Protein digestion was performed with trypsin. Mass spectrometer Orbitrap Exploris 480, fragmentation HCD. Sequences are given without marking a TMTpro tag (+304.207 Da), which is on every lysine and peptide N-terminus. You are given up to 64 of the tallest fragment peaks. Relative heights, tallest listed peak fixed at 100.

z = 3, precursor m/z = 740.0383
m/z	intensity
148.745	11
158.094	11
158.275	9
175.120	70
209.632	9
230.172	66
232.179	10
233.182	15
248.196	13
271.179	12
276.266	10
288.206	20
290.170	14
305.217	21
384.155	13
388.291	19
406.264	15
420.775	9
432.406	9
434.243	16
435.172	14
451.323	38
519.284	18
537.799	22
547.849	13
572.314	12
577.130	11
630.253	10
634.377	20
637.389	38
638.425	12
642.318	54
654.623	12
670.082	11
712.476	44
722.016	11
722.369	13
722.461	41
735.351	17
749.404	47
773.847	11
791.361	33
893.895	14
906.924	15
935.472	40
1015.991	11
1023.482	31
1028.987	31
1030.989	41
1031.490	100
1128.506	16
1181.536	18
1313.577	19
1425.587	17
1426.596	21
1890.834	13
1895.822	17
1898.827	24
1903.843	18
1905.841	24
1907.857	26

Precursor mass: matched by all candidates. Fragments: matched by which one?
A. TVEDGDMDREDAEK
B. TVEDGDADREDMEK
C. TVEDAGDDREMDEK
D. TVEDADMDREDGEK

D, TVEDADMDREDGEK. How many b and y ions does each candidate match? 6 for A, 6 for B, 6 for C and 12 for D.

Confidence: almost certain
Interpreted peaks:
642.318 → y8++
749.404 → b4
935.472 → b6
637.389 → y3
451.323 → y1
791.361 → b11++
305.217 → cleaved tag
634.377 → b3
519.284 → y6++
1181.536 → b8
735.351 → y10++
906.924 → y13++
406.264 → b1